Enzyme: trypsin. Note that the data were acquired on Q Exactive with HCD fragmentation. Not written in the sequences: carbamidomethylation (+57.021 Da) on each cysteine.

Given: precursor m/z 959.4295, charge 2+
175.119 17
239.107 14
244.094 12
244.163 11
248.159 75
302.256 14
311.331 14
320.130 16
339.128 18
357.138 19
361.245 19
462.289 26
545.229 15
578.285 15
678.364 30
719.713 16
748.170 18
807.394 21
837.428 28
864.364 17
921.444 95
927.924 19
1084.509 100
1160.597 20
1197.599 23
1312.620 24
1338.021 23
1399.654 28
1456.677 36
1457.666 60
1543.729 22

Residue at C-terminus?
K, that is, lysine.

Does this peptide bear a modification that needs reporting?
No, nothing to report.

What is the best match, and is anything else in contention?
1. ESTGSGSDLYNESETITK (prob. 99%)

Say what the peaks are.
248.16 is y2; 357.14 is b4-H2O; 361.25 is y3; 462.29 is y4; 678.36 is y6; 921.44 is y8; 1084.51 is y9; 1197.60 is y10; 1312.62 is y11; 1399.65 is y12; 1456.68 is y13

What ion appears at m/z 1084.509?
Identity of m/z 1084.509: y9 - the last 9 residues (YNESETITK), charge 1+.

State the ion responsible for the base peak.
The peak at m/z 1084.509 is y9: the last 9 residues (YNESETITK), charge 1+.